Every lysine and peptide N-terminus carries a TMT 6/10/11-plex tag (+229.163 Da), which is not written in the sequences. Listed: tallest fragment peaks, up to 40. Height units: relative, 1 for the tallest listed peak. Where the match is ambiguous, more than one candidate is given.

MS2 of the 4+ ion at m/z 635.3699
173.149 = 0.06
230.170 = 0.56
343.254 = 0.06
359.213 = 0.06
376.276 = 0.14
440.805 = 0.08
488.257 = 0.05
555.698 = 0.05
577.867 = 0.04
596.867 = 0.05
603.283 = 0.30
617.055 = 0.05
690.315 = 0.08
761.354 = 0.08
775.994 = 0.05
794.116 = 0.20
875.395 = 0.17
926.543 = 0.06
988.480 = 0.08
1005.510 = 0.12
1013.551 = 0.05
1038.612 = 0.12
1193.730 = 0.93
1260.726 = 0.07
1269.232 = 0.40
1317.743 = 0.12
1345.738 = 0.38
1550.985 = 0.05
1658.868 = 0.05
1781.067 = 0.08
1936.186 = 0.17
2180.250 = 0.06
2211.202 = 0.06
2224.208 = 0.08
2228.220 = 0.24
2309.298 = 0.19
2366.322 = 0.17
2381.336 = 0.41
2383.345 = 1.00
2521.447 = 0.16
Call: EEDSANLKPSEFKK
Probability: 99%
Formula: C102[13C]16H192N22[15N]4O34
Precursor mass error: -0.3 ppm
Intensity explained: 49%
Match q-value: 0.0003
Observed mass: 2537.450 Da
Residues the ladder does not order: P9-E11, F12-K13
Fragment ions: {"tag ion": 230.170, "b1": 359.213, "y1": 376.276, "y3++": 440.805, "b2": 488.257, "b3": 603.283, "y10+++": 617.055, "b4": 690.315, "b5": 761.354, "y7++": 775.994, "b6": 875.395, "b7": 988.480, "y6": 1193.730, "a8": 1317.743, "b8": 1345.738, "y7": 1550.985, "b11": 1658.868, "y11": 1936.186, "y13": 2180.250}

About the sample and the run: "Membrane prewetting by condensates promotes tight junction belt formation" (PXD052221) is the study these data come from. Sample from Canis lupus familiaris. Experimental condition: strain: MDCK-II. Peptides were generated by digestion with trypsin. Recorded on Orbitrap Fusion Lumos.